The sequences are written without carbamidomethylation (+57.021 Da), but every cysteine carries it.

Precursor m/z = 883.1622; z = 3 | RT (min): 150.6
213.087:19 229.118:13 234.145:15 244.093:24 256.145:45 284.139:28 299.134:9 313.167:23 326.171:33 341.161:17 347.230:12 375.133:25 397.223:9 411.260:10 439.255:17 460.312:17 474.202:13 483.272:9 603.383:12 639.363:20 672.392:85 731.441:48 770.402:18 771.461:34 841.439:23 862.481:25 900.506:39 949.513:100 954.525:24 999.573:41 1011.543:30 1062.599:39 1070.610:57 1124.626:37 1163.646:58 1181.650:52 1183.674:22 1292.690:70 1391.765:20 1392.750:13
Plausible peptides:
1) FGLAHLMALGLGPWLAVEVPDLISK (0.99)
Monoisotopic mass: 2646.4608 Da
Precursor mass error: +1.5 ppm
Share of listed intensity explained: 62%
Bond coverage: 15 of 24
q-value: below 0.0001
Protein: Ubiquitin-fold modifier-conjugating enzyme 1 (ufc1, A0A8P4K7S6)
Neutral mass: 2646.465 Da
Peak labels: 234.145 = y2 +SK; 347.230 = y3 +I; 460.312 = y4 +L; 672.392 = y6 +PD; 771.461 = y7 +V; 900.506 = y8 +E; 999.573 = y9 +V; 1070.610 = y10 +A; 639.363 = b6; 770.402 = b7 +M; 841.439 = b8 +A; 954.525 = b9 +L; 1011.543 = b10 +G; 1124.626 = b11 +L; 1181.650 = b12 +G; 1163.646 = b12-H2O; 213.087 = PD internal; 229.118 = VE internal; 256.145 = PW-CO internal; 284.139 = PW internal; 326.171 = EVP internal; 341.161 = GPW internal; 397.223 = PWL internal; 439.255 = PDLI internal

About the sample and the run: Species: Dicentrarchus labrax. Sample details: material: liver; time: 85 days of feeding. Protease used: trypsin. Instrument = Q Exactive.